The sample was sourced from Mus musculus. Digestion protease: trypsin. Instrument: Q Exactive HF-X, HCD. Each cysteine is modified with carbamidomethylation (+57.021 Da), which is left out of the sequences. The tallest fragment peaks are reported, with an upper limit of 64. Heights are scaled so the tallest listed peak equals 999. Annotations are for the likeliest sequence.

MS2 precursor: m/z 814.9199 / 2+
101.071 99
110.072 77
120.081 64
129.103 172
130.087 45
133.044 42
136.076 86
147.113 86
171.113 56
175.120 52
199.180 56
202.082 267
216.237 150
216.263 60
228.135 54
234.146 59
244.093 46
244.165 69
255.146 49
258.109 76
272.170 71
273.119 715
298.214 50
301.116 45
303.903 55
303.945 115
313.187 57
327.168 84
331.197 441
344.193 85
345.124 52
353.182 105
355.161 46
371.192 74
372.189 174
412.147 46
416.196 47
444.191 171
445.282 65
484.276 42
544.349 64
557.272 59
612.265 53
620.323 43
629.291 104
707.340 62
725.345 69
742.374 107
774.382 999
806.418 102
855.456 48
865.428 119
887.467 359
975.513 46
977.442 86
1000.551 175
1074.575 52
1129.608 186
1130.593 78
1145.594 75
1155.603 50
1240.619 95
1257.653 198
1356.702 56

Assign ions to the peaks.
147.113 = y1 +K, 234.146 = y2 +S, 331.197 = y3 +P, 774.382 = y7, 887.467 = y8 +L, 1000.551 = y9 +L, 1257.653 = y11 +QE, 202.082 = b2 +SN, 273.119 = b3 +A, 372.189 = b4 +V, 629.291 = b6 +QE, 742.374 = b7 +L, 855.456 = b8 +L, 129.103 = y1-H2O, 130.087 = y1-NH3, 313.187 = y3-H2O, 1240.619 = y11-NH3, 620.323 = y11-H2O 2+, 355.161 = b4-NH3, 612.265 = b6-NH3, 725.345 = b7-NH3, 344.193 = a4, 171.113 = internal AV, 228.135 = internal VQ, 258.109 = internal QE, 345.124 = internal PSC, 353.182 = internal QEL-H2O, 371.192 = internal QEL, 444.191 = internal PSCV, 484.276 = internal QELL, 101.071 = immonium Q, 133.044 = immonium C(cam)

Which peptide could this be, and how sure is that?
SNAVQELLPSCVPSK
How sure: 0.99

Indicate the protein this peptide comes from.
Unconventional myosin-VIIb (Myo7b, Q99MZ6), residues 1342 to 1356.